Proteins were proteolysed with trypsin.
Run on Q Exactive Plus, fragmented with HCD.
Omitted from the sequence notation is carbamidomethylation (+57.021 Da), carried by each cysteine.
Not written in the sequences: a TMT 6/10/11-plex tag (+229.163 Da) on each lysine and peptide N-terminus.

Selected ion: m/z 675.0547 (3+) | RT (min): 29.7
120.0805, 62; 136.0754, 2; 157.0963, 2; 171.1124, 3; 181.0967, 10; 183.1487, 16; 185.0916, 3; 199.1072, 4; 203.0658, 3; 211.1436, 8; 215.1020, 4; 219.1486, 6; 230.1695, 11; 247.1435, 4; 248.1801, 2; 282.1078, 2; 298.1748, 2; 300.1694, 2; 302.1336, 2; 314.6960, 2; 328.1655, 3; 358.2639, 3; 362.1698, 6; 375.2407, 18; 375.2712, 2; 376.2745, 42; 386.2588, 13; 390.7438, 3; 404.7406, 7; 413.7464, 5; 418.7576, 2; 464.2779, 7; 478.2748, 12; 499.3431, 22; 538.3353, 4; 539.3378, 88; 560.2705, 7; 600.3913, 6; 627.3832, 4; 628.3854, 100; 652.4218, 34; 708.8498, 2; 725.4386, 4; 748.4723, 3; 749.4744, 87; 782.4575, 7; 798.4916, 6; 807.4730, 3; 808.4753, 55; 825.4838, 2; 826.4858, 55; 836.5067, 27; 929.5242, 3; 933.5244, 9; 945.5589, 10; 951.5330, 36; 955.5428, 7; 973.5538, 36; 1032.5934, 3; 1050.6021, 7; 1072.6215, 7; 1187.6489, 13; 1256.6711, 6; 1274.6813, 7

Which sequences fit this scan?
GVIEPTFVDSPLYK (0.99)

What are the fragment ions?
- immonium F, 120.08
- immonium Y, 136.08
- internal SP-28, 157.10
- internal PT-28, 171.11
- internal PT-18, 181.10
- internal PL-28, 183.15
- internal SP, 185.09
- internal PT, 199.11
- internal DS, 203.07
- internal PL, 211.14
- internal VD, 215.10
- internal FV-28, 219.15
- whole tag, 230.17
- internal FV, 247.14
- internal SPL, 298.17
- internal VDS, 302.13
- a2, 358.26
- internal FVD, 362.17
- y4^2+, 375.24
- y1, 376.27
- b2, 386.26
- y5^2+, 418.76
- b3, 499.34
- y2, 539.34
- internal PTFVD, 560.27
- a4, 600.39
- b4, 628.39
- y3, 652.42
- b5, 725.44
- y4, 749.47
- a6, 798.49
- b6-18, 808.48
- b6, 826.49
- y5, 836.51
- y6-18, 933.52
- a7, 945.56
- y6, 951.53
- b7-18, 955.54
- b7, 973.55
- y7-18, 1032.59
- y7, 1050.60
- b8, 1072.62
- b9, 1187.65
- b10-18, 1256.67
- b10, 1274.68

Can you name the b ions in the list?
b2, b3, b4, b5, b6, b7, b8, b9 and b10.